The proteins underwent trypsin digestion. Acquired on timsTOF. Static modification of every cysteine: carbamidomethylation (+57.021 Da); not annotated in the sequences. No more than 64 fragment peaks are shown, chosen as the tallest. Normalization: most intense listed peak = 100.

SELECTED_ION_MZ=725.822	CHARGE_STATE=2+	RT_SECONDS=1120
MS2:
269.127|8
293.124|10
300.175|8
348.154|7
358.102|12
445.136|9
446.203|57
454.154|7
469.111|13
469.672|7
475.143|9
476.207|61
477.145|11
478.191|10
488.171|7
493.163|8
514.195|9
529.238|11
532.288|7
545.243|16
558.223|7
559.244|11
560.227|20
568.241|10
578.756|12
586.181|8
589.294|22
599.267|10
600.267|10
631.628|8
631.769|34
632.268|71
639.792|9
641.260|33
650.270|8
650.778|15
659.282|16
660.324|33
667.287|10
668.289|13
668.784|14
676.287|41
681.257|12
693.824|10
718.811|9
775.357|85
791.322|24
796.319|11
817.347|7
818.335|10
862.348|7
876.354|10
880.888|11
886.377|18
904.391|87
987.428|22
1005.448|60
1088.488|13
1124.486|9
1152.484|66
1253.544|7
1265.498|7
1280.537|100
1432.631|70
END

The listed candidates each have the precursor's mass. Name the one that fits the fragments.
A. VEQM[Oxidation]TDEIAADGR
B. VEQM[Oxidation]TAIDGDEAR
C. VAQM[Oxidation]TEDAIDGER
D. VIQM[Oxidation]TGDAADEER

VAQM[Oxidation]TEDAIDGER, listed as C.

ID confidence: confident
Annotated peaks: 476.207 -> y4, 589.294 -> y5, 660.324 -> y6, 775.357 -> y7, 904.391 -> y8, 1005.448 -> y9, 1152.484 -> y10, 1280.537 -> y11, 446.203 -> b4, 676.287 -> b6, 791.322 -> b7, 862.348 -> b8, 886.377 -> y8-H2O, 987.428 -> y9-H2O, 568.241 -> y10-NH3++, 631.769 -> y11-H2O++, 632.268 -> y11-NH3++, 667.287 -> y12-H2O++, 529.238 -> b5-H2O, 659.282 -> b6-NH3, 693.824 -> parent-CH4SO++